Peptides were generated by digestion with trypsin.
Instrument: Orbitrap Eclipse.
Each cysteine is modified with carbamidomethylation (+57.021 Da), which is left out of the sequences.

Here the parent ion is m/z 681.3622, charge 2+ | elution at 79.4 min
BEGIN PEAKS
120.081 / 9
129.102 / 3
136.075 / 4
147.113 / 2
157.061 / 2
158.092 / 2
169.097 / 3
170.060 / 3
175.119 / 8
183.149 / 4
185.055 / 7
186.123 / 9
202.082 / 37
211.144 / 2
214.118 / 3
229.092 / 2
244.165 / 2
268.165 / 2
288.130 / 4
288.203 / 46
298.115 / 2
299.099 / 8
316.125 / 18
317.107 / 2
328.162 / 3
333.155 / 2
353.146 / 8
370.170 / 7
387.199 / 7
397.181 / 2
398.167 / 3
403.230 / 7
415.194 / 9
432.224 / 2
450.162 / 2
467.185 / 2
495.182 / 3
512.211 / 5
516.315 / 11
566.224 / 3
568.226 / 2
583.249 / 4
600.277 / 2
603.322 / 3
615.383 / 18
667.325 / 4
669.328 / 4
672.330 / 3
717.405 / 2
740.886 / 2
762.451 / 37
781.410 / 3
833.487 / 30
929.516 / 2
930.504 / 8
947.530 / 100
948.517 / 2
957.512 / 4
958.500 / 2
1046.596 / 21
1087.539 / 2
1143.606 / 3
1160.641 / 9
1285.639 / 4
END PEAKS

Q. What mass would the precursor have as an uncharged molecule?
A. With 1.00728 as the proton mass, (m/z − 1.00728) × 2 = 1360.710 Da.

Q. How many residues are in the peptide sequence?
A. 12 residues in total.

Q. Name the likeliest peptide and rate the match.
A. {"SNNVNAFVLDLR": "99%"}

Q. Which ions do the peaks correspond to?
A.
175.119  y_1
288.203  y_2
403.230  y_3
516.315  y_4
615.383  y_5
762.451  y_6
833.487  y_7
947.530  y_8
1046.596  y_9
1160.641  y_10
202.082  b_2
316.125  b_3
415.194  b_4
600.277  b_6
158.092  y_1-NH3
929.516  y_8-H2O
930.504  y_8-NH3
1143.606  y_10-NH3
185.055  b_2-NH3
298.115  b_3-H2O
299.099  b_3-NH3
397.181  b_4-H2O
398.167  b_4-NH3
512.211  b_5-NH3
583.249  b_6-NH3
288.130  a_3
387.199  a_4
186.123  int NV-CO
214.118  int NV
229.092  int NN
328.162  int NNV
333.155  int NAF
432.224  int VNAF
120.081  imm. F